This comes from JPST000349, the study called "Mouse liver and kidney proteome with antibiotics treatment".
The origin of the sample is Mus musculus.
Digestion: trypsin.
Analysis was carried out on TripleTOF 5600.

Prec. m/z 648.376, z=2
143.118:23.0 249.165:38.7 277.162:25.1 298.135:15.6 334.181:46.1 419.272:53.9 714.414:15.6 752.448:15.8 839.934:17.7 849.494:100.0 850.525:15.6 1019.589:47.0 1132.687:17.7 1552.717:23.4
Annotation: {"y_6": 752.45, "y_7": 849.49, "y_9": 1019.59, "y_10": 1132.69, "b_3": 334.18, "b_7": 714.41, "a_2": 249.17}
Suggested sequence: YLGIPAVFFLR
Estimated probability: 0.99
Also possible: -
Modifications: none | Formula: C66H98N14O13 | Monoisotopic mass: 1294.7438 Da | Backbone bonds with an ion: 6 of 10 | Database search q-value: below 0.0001 | Protein: UDP-glucuronosyltransferase (Ugt1a5, B2RT14) | Location: 159-169 | Precursor neutral mass: 1294.737 Da | Order not fixed by the main ion series: A6-V7, F8-R11